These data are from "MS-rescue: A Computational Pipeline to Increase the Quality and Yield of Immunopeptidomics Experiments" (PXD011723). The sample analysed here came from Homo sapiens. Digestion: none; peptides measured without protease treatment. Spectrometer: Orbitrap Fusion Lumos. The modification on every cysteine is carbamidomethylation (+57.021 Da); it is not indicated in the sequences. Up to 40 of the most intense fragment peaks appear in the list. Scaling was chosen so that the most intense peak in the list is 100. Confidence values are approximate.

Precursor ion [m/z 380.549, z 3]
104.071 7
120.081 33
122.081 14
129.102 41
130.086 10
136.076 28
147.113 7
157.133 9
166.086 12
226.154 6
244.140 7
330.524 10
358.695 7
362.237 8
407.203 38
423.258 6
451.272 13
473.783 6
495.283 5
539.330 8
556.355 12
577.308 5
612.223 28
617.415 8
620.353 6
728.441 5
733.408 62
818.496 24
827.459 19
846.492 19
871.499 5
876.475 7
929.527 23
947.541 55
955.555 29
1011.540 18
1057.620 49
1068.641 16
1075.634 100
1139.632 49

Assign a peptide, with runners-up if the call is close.
RSYLGRLM(ox)K
Confidence: high, 99%
Next best: none

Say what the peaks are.
y1-18 129.102, y1-17 130.086, immonium Y 136.076, y1 147.113, b2 244.140, b6-17^2 358.695, b3 407.203, y5-64 556.355, b5 577.308, y5 620.353, b6 733.408, a7 818.496, b7 846.492, b8-64 929.527, precursor 1139.632

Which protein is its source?
Vacuolar protein sorting-associated protein 52 homolog (VPS52, Q8N1B4), residues 301 to 309.